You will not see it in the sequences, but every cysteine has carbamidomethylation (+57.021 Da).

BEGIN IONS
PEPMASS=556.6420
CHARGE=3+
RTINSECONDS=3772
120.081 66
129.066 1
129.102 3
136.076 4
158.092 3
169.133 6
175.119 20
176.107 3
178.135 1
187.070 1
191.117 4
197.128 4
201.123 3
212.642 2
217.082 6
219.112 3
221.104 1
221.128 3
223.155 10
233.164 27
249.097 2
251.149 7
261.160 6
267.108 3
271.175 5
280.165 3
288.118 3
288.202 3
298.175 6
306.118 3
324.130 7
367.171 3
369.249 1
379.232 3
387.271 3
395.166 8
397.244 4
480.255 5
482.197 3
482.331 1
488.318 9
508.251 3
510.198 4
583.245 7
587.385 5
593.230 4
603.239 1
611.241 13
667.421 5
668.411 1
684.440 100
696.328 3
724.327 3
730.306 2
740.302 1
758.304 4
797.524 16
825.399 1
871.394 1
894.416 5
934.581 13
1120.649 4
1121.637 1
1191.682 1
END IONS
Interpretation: unknown
Precursor neutral mass: 1666.904 Da

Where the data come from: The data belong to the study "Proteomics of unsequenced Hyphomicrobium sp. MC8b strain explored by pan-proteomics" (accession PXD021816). Organism: Hyphomicrobium sp. MC8b. Conditions of this sample: strain: MC8b; material: cells; medium: mineral minimal medium; time: exponential phase; genome: PRJEB40967. Proteins were cut into peptides with trypsin. Tandem mass spectra were obtained on Q Exactive HF.